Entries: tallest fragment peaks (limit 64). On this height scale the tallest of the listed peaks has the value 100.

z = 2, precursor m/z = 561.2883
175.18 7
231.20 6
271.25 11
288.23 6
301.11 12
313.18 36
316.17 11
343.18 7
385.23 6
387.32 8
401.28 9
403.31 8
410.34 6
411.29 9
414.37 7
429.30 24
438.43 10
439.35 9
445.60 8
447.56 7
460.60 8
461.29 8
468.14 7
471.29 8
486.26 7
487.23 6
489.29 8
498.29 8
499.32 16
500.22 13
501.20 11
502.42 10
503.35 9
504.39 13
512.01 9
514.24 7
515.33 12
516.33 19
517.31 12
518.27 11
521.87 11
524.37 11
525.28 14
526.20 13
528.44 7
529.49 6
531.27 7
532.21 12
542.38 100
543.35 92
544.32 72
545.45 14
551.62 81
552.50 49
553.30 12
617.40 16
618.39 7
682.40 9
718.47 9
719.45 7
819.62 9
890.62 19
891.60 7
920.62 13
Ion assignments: 271.25 (y2-NH3), 461.29 (y7²⁺), 403.31 (y3), 175.18 (y1), 528.44 (b5-NH3), 385.23 (y3-H2O), 288.23 (y2)
Proposed sequence: SITSRC[Propionamide]DLR (40%); or VMATTGGTNLR selected as M+1 (25%); or another sequence or form (35%)
Different peptides fit this precursor.

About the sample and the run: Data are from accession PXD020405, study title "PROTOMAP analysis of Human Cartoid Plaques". Source species: Homo sapiens. Conditions of this sample: material: carotid atherosclerotic plaque tissue; clinical group: carotid atherosclerosis; method: SDS-PAGE in-gel tryptic digest, label-free LC-MS/MS; fraction: gel band 10. The enzyme used for digestion was trypsin. Ions fragmented via CID. Fragment m/z values are accurate only to about 0.5.